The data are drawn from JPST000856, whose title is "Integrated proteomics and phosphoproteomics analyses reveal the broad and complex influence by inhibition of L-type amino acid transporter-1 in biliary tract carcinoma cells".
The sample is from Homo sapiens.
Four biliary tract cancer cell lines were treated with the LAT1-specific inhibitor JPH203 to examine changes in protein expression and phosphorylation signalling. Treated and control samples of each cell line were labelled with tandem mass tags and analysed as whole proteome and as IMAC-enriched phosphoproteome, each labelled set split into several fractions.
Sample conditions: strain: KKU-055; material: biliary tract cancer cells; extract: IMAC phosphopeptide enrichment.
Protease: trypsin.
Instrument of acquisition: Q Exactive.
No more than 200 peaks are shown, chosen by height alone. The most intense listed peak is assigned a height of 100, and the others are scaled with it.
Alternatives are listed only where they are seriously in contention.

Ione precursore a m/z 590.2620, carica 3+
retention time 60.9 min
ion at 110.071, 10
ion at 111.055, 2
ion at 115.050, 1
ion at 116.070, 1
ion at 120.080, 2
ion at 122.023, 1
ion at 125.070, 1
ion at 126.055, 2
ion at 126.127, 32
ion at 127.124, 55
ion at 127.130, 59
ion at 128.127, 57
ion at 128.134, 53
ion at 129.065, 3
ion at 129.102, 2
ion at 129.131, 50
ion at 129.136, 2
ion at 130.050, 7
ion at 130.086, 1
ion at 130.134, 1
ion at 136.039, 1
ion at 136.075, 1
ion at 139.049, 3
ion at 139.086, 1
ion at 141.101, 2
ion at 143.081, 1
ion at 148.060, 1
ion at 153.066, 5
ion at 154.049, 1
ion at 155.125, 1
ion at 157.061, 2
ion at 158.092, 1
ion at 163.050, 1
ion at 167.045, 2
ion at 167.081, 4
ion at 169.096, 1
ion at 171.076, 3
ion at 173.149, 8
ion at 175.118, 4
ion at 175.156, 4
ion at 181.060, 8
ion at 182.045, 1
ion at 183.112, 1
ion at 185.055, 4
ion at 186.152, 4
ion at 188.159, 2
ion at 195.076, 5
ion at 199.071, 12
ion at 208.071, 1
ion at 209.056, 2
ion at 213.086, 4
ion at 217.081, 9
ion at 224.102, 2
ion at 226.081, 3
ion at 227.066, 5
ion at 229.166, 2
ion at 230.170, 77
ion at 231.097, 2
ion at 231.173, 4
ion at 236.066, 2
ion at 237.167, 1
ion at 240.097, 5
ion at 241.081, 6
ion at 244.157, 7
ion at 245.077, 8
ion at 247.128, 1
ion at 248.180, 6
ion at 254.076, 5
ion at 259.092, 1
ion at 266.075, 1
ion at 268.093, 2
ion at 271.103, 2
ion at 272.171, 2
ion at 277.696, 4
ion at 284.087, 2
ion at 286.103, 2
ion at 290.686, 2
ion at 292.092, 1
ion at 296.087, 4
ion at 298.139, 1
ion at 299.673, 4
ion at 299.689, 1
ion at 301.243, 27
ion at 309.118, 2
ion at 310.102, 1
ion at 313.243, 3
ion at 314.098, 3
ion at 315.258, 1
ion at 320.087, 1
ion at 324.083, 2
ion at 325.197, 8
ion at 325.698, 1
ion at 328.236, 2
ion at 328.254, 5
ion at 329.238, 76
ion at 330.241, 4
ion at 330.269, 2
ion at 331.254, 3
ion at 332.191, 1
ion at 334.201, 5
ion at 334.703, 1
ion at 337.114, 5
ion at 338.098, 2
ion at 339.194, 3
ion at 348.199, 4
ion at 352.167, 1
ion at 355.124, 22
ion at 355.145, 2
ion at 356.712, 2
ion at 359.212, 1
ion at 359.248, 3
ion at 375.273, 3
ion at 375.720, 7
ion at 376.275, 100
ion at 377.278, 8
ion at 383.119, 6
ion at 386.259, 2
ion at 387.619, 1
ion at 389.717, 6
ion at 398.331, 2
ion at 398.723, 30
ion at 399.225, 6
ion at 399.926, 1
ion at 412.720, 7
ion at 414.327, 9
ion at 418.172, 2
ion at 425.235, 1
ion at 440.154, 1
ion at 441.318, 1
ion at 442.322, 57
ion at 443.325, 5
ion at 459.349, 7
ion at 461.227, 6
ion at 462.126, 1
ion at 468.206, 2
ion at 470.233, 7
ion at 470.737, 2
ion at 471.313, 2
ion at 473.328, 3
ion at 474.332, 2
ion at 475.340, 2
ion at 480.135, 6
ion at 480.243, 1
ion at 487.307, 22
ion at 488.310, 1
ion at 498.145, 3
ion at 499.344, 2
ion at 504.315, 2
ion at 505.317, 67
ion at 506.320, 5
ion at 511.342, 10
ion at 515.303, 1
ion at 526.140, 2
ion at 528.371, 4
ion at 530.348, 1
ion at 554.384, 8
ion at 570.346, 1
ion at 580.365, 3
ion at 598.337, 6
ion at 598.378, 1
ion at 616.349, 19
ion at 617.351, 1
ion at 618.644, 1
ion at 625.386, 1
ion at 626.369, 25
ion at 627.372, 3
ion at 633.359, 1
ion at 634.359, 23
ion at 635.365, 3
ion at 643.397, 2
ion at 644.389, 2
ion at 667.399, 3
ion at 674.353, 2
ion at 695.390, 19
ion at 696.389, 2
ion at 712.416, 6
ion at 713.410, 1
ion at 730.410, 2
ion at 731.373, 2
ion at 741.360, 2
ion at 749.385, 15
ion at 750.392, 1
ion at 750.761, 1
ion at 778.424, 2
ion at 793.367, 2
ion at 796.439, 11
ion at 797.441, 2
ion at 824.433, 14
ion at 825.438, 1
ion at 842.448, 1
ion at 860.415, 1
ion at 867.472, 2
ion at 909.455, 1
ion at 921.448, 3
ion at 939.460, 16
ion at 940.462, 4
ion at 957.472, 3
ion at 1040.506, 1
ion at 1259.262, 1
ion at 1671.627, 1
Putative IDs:
* [TMT6plex]-VLS[Phospho]DS[Phospho]EDEEK[TMT6plex]: 99%
Theoretical neutral mass: 1767.7623 Da
Explained intensity: 63%
Backbone bonds with an ion: 6 of 9
Observed mass: 1767.764 Da
Order taken from the database: S3-E6
Peak identities:
- y1+, 376.275
- y2+, 505.317
- y3+, 634.359
- y4+, 749.385
- b1+, 329.238
- b2+, 442.322
- y1-NH3+, 359.248
- y2-H2O+, 487.307
- y2-H2O++, 244.157
- y3-H2O+, 616.349
- y4-H2O+, 731.373
- y5-H2O+, 860.415
- b3-H3PO4+, 511.342
- b4-H3PO4+, 626.369
- b5-H3PO4+, 793.367
- a1+, 301.243
- a2+, 414.327
- int. ED-CO, 217.081
- int. ED-H2O, 227.066
- int. EE-CO, 231.097
- int. EE-H2O, 241.081
- int. ED, 245.077
- int. EE, 259.092
- tag ion, 230.170
- tag reporter, 126.127
- tag reporter, 127.124
- tag reporter, 127.130
- tag reporter, 128.127
- tag reporter, 128.134
- tag reporter, 129.131
- tag reporter, 129.136
- tag reporter, 130.134
- tag ion M+1, 231.173
- b1+ M+1, 330.241
- y1+ M+1, 377.278
- b2+ M+1, 443.325
- y2-H2O+ M+1, 488.310
- y2+ M+1, 506.320
- y3-H2O+ M+1, 617.351
- b4-H3PO4+ M+1, 627.372
- y3+ M+1, 635.365
- y4+ M+1, 750.392